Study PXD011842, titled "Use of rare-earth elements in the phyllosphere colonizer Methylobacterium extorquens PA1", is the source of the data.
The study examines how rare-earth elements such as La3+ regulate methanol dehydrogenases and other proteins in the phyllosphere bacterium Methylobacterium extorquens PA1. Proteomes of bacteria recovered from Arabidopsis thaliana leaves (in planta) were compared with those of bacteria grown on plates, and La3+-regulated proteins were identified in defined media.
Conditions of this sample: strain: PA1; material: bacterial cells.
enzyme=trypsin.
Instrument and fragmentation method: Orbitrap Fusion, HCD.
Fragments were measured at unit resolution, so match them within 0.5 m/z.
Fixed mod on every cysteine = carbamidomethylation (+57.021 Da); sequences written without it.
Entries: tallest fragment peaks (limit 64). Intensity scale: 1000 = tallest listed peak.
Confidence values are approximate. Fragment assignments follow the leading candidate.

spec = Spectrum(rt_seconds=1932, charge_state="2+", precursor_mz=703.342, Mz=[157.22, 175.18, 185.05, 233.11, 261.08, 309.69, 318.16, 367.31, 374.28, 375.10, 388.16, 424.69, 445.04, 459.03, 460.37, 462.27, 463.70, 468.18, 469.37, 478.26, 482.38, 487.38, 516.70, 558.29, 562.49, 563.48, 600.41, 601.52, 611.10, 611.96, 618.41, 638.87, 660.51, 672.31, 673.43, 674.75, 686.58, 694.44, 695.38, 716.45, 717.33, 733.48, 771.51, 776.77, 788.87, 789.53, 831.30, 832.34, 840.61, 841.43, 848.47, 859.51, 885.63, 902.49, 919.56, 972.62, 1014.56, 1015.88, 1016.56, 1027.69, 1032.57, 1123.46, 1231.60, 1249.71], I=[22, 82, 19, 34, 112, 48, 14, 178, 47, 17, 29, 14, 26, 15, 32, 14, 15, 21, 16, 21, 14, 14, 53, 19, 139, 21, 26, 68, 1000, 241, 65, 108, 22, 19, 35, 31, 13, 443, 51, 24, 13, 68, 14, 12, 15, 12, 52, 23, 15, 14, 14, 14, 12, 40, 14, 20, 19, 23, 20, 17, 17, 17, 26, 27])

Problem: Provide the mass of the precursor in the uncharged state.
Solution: Using (m/z − 1.00728) × 2, the mass is 1404.669 Da.

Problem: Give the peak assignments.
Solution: 694.44 -> prec-H2O^2+, 367.31 -> y6^2+, 261.08 -> b2, 638.87 -> y11^2+, 175.18 -> y1, 733.48 -> y6, 618.41 -> y5, 374.28 -> b3, 902.49 -> y8-NH3, 673.43 -> b6, 233.11 -> a2, 460.37 -> y8^2+, 388.16 -> y3, 600.41 -> y5-H2O, 1231.60 -> b11, 716.45 -> y6-NH3, 157.22 -> y1-H2O, 375.10 -> b3 iso1, 717.33 -> y6-NH3 iso1

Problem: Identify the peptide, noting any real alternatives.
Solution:
1) EMILADDTEGRR	very strong, 99%

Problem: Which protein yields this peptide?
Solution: Pyruvate, phosphate dikinase (ppdK, A0A1P8QT29), residues 590 to 601 (not unique: other genes encoding it, 1).

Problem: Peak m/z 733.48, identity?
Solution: The peak at m/z 733.48 is y6: the last 6 residues (DTEGRR), charge 1+.

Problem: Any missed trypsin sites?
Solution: Yes, 1: after R11.